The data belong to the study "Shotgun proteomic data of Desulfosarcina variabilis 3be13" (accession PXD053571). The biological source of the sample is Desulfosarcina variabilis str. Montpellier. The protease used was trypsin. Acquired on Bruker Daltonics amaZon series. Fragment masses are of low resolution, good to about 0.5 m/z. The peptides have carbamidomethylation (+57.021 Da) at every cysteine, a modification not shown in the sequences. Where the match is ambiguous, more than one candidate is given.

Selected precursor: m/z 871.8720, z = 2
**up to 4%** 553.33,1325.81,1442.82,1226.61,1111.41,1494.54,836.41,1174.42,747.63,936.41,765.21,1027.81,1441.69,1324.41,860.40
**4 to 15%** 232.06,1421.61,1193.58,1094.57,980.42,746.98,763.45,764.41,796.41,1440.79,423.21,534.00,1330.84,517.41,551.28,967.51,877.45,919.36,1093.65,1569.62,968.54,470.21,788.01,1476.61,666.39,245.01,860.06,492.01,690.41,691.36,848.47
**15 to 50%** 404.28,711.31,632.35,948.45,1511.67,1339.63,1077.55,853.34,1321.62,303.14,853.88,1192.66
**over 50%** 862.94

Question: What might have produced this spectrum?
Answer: SYATQDEANMDLTAGR, near certain

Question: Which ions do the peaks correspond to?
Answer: 232.06 [y2] | 303.14 [y3] | 404.28 [y4] | 423.21 [b4] | 517.41 [y5] | 551.28 [b5] | 632.35 [y6] | 666.39 [b6] | 711.31 [y13^2] | 746.98 [y14^2] | 763.45 [y7] | 848.47 [b8-18] | 860.40 [y8-17] | 862.94 [precursor-18^2] | 877.45 [y8] | 948.45 [y9] | 980.42 [b9] | 1077.55 [y10] | 1094.57 [b10-17] | 1111.41 [b10] | 1192.66 [y11] | 1193.58 [y11 13C] | 1226.61 [b11] | 1321.62 [b12-18] | 1339.63 [b12] | 1421.61 [y13] | 1494.54 [b14-17] | 1511.67 [b14]